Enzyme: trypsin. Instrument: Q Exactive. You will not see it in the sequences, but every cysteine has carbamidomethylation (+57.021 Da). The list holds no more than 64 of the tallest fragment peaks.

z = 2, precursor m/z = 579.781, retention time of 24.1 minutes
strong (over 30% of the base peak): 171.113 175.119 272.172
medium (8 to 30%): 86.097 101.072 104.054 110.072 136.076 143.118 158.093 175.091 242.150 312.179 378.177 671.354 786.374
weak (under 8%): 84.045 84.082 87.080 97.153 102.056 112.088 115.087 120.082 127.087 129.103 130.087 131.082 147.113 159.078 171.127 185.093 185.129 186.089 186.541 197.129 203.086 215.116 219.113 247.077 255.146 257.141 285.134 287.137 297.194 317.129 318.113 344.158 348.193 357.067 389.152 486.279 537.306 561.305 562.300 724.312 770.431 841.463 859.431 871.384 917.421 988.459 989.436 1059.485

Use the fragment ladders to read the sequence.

The precursor at m/z 579.781 with charge 2+ has a neutral mass of 1157.547 Da.

y-ion series, C-terminus onward, starting at 19.018 (water plus a proton):
y1 175.119: +156.101 = R
y2 272.172: +97.053 = P
y(n) 671.354: +399.182 = residues not identified by this step
y(n) 786.374: +115.020 = D
y(n) 917.421: +131.047 = M
y(n) 988.459: +71.038 = A
y(n) 1059.485: +71.026 = A
Mass difference, last y ion to MH+: 99.07 = V

Here is the b series, read from the N-terminus and starting from a proton (1.007):
b2 171.113: +170.106 = perhaps A + V, or G + L/I (order unknown)
b3 242.150: +71.037 = A

Partial sequence: VAAMD(399.182 Da)PR.

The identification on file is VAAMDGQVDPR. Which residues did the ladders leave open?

- GQVD: calculated 399.175, observed 399.182
Calculated mass 1157.550 Da; observed 1157.547 Da.

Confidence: firm, 99%
Explained peaks:
  84.045 immonium Q-NH3
  101.072 immonium Q
  104.054 immonium M
  112.088 immonium R-NH3
  143.118 a2
  158.093 y1-NH3
  171.113 b2
  175.091 int. AM-CO
  175.119 y1
  186.089 int. GQ
  203.086 int. AM
  242.150 b3
  247.077 int. MD
  255.146 y2-NH3
  272.172 y2
  318.113 int. AMD
  389.152 int. AAMD
  671.354 y6
  786.374 y7
  917.421 y8
  988.459 y9
  1059.485 y10